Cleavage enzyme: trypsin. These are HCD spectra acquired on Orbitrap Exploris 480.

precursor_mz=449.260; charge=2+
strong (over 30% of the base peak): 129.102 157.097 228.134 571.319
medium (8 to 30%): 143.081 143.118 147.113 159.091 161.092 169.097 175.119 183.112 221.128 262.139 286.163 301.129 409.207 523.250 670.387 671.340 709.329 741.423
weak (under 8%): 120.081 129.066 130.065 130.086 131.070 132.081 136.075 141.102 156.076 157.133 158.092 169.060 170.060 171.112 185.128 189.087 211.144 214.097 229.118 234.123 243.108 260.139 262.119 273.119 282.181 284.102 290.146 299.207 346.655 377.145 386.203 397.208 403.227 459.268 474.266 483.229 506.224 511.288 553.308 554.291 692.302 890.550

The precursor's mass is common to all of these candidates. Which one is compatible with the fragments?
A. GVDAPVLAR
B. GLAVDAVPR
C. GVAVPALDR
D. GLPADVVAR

Pick C, GVAVPALDR. Number of matched b and y ions: 3 for A, 2 for B, 10 for C and 3 for D.

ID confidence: 99%
Matched peaks: 129.10 a2 | 141.10 internal-PA-CO | 143.12 internal-VA-CO | 157.10 b2 | 157.13 internal-AL-CO | 158.09 y1-NH3 | 169.10 internal-PA | 171.11 internal-VA | 175.12 y1 | 185.13 internal-AL | 228.13 b3 | 229.12 internal-LD | 273.12 y2-NH3 | 282.18 internal-PAL | 286.16 y5++ | 290.15 y2 | 386.20 y3-NH3 | 397.21 internal-PALD | 403.23 y3 | 474.27 y4 | 553.31 y5-H2O | 554.29 y5-NH3 | 571.32 y5 | 670.39 y6 | 741.42 y7